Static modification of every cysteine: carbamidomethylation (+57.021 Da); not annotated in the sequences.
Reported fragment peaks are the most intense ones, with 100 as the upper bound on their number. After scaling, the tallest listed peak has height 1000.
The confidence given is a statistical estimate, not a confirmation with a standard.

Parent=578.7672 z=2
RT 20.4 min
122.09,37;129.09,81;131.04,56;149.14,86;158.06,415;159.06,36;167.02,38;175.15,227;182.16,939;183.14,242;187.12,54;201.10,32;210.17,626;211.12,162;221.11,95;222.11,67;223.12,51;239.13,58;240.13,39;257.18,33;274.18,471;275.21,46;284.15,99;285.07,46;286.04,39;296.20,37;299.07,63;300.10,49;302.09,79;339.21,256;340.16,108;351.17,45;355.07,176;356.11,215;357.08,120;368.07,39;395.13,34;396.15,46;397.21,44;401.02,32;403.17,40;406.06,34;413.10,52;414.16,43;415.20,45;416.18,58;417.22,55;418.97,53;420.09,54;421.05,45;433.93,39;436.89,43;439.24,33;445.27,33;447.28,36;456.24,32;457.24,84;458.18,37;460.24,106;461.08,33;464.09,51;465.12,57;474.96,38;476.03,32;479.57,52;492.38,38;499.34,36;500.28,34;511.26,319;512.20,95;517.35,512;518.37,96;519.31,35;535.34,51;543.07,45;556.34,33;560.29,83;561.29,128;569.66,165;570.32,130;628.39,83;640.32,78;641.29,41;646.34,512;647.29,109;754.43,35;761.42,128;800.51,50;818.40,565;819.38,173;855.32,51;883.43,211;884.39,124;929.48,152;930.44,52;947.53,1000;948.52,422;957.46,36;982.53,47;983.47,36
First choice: QVEGD[-18.0106]EGGEVR, probability 0.60; or QVE[-18.0106]GDEGGEVR, probability 0.20; or QVEGDE[-18.0106]GGEVR, probability 0.05
Source protein: Acetyl-CoA carboxylase, putative (Tb08.10K10.720, Q57YR7)
Neutral mass: 1155.520 Da
Assignments (top candidate):
* 175.15 = y_1
* 210.17 = b_2-H2O
* 257.18 = y_2-NH3
* 274.18 = y_2
* 339.21 = b_3-H2O
* 396.15 = b_4-H2O
* 403.17 = y_3
* 460.24 = y_4
* 461.08 = y_4 isotope
* 499.34 = y_5-H2O
* 511.26 = b_5
* 512.20 = b_5 isotope
* 517.35 = y_5
* 518.37 = y_5 isotope
* 569.66 = prec-H2O^2
* 628.39 = y_6-H2O
* 640.32 = b_6
* 641.29 = b_6 isotope
* 646.34 = y_6
* 647.29 = y_6 isotope
* 754.43 = b_8
* 883.43 = b_9
* 884.39 = b_9 isotope
* 929.48 = y_9
* 930.44 = y_9 isotope
* 982.53 = b_10
* 983.47 = b_10 isotope

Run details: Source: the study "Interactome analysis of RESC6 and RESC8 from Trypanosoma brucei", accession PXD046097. The sample was sourced from Trypanosoma brucei. Digested with trypsin. Instrument: Orbitrap Fusion Lumos; fragmentation: HCD. Fragment m/z values are accurate only to about 0.5.